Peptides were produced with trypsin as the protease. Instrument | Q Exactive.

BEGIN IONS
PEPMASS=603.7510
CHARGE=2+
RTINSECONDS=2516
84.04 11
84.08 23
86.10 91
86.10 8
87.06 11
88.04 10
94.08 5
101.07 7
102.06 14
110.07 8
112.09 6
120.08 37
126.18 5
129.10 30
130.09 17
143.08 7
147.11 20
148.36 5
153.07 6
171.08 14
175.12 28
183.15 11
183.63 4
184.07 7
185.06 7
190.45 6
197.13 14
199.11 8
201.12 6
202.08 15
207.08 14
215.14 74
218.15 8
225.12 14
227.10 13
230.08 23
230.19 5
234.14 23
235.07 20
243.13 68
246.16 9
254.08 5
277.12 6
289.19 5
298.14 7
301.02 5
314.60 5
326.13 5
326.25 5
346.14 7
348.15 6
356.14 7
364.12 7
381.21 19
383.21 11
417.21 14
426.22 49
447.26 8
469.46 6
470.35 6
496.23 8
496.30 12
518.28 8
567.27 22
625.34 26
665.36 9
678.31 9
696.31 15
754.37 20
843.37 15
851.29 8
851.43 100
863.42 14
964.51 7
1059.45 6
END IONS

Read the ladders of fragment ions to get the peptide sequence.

Precursor neutral mass is 1205.487 Da (m/z 603.7510, charge state 2+).

The y ions, taken from the C-terminus, build up from water plus a proton (19.018):
y1 147.11: +128.09 = K
y2 234.14: +87.03 = S
y3 381.21: +147.07 = F
y4 496.23: +115.02 = D
y5 567.27: +71.04 = A
y6 696.31: +129.04 = E
y7 843.37: +147.06 = F
y9 1059.45: +216.08 = a gap that may be C + L/I, or D + T, or E + S (this step gives no order)
Whole peptide (MH+) minus the last y ion: 147.04 = M(+15.99)

Start at 1.007 (a proton) and follow the b series from the N-terminus:
b2 235.07: +234.06 = a gap that may be C + M, or M(+15.99) + S (this step gives no order)
b3 364.12: +129.05 = E

Joining the ladders at b 235.07 and y 1059.45: 87.02 = S

Spectrum assigned to M(+15.99)SEFEADFSK (calc. 1205.491 Da).

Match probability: 0.99
Assignments:
* 120.08 = imm. F
* 129.10 = y1-H2O
* 84.08 = imm. K-NH3
* 234.14 = y2
* 567.27 = y5
* 235.07 = b2
* 147.11 = y1
* 381.21 = y3
* 130.09 = y1-NH3
* 696.31 = y6
* 843.37 = y7
* 207.08 = a2
* 171.08 = b2-CH4SO
* 102.06 = imm. E
* 84.04 = imm. E-H2O
* 88.04 = imm. D
* 678.31 = y6-H2O
* 496.23 = y4
* 364.12 = b3
* 1059.45 = y9
Probably co-isolated: ELLPEELHAR/2 at m/z 603.82, with y1 175.12, b2 243.13, y2 246.16, y3 383.21, y5 625.34, y7 851.43, y8 964.51